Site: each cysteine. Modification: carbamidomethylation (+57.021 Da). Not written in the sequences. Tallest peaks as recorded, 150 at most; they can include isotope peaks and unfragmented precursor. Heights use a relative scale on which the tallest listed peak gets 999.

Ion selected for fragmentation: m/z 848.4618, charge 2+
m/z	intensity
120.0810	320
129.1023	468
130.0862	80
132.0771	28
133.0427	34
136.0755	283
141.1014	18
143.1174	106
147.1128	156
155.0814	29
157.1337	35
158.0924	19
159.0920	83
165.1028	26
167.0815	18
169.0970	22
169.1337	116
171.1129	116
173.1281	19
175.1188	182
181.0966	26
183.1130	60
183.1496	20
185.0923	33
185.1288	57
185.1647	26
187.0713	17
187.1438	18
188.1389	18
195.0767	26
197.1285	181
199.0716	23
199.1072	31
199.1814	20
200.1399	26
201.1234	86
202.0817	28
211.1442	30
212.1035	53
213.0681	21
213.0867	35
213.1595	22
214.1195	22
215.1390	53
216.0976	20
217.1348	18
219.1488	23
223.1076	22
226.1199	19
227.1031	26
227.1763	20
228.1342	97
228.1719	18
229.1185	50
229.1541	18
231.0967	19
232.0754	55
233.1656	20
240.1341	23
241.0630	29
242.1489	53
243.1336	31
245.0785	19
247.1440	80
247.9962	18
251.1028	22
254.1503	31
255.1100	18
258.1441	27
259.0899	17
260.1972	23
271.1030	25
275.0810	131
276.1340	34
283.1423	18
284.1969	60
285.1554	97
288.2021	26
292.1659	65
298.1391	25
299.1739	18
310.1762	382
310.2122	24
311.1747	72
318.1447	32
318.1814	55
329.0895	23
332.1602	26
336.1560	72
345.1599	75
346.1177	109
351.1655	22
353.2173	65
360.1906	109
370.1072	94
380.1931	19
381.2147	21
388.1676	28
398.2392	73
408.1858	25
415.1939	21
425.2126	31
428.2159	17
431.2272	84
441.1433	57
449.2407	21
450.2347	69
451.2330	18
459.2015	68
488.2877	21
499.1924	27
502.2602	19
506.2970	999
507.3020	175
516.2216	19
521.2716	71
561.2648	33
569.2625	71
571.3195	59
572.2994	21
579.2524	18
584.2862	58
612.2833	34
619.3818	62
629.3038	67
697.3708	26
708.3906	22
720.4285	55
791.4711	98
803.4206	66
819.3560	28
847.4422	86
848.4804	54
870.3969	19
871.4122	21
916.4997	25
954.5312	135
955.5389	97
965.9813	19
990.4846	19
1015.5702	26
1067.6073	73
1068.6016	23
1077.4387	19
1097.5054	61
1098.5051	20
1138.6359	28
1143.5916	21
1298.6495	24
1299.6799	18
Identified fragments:
y1: 147.1128
y2: 310.1762
y4: 506.2970
y5: 619.3818
y6: 720.4285
y7: 791.4711
y8: 954.5312
y9: 1067.6073
b2: 171.1129
b3: 284.1969
b4: 398.2392
b6: 629.3038
y1-H2O: 129.1023
y1-NH3: 130.0862
y2-H2O: 292.1659
y4-H2O: 488.2877
b4-NH3: 381.2147
b6-NH3: 612.2833
a2: 143.1174
internal GLN: 285.1554
internal IPV: 310.2122
internal YAT-H2O: 318.1447
internal YAT: 336.1560
internal CAI: 345.1599
internal NCA: 346.1177
internal PVY: 360.1906
internal LNC: 388.1676
internal IYAT: 449.2407
internal LNCA: 459.2015
imm C(cam): 133.0427
imm Y: 136.0755
y4 isotope: 507.3020
y8 isotope: 955.5389
y9 isotope: 1068.6016
Candidates, best first:
#1 LGLNCAIYATIPVYK | 99%
Mods: only the fixed ones | Elemental formula: C79H126N18O21S | Mass error: +1.5 ppm | Explained intensity: 48% | Bonds covered: 11 of 14 | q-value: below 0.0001 | Observed mass: 1694.909 Da

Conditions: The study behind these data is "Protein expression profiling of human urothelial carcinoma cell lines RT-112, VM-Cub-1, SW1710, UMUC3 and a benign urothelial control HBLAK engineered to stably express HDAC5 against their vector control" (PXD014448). The material is from Homo sapiens. Recorded for this sample: strain: UM-UC-3; material: cultured cells; genotype: HDAC5 overexpression (lentiviral); health: urothelial carcinoma; medium: DMEM GlutaMAX with 10% fetal calf serum. Protein digestion was performed with trypsin. MS2 spectra: HCD, acquired on Q Exactive.